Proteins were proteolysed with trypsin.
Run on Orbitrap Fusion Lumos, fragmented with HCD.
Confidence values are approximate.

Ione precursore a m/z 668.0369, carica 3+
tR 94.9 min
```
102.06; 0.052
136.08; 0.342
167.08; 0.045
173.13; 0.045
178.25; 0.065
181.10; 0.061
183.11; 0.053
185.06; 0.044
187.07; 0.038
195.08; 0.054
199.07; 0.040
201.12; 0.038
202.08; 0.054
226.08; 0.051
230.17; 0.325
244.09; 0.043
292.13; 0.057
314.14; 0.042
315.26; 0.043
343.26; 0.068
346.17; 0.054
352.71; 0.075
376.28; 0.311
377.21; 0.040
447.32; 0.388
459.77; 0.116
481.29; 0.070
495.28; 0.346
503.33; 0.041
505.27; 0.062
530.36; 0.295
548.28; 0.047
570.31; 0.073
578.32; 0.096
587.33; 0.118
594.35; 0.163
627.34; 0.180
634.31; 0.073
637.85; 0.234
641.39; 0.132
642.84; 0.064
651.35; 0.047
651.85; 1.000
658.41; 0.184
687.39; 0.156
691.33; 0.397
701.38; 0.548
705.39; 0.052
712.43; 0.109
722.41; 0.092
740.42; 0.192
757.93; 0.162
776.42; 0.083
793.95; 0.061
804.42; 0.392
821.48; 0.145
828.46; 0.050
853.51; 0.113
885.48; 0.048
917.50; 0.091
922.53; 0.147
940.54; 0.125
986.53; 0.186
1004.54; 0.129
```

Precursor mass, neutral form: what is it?
Neutral mass = 3 × (m/z − 1.00728) = 2001.089 Da.

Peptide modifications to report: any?
Yes, record a TMT 6/10/11-plex tag on the N-terminus, oxidation on M1, oxidation on M11 and a TMT 6/10/11-plex tag on K13.

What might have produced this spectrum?
[TMT6plex]-M[Oxidation]QEGILSLYQM[Oxidation]AK[TMT6plex]
Match confidence: 99%

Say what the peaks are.
102.06 (Imm-E), 136.08 (Imm-Y), 230.17 (cleaved tag), 376.28 (y(1)), 377.21 (b(1)), 447.32 (y(2)), 505.27 (b(2)), 530.36 (y(3)-CH4SO), 570.31 (b(3)-CH4SO), 594.35 (y(3)), 627.34 (b(4)-CH4SO), 634.31 (b(3)), 658.41 (y(4)-CH4SO), 691.33 (b(4)), 705.39 (y(4)-NH3), 722.41 (y(4)), 740.42 (y(11)-H2O^2), 776.42 (a(5)), 804.42 (b(5)), 821.48 (y(5)-CH4SO), 853.51 (b(6)-CH4SO), 885.48 (y(5)), 917.50 (b(6)), 940.54 (b(7)-CH4SO), 986.53 (b(7)-H2O), 1004.54 (b(7))

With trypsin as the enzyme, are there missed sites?
None present.

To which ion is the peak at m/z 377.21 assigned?
The ion observed at m/z 377.21 is b(1). It represents the first residue (M), charge 1+.

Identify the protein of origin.
Acetyl-coenzyme A carboxylase carboxyl transferase subunit beta (accD, B8FTK7), residues 189 to 201.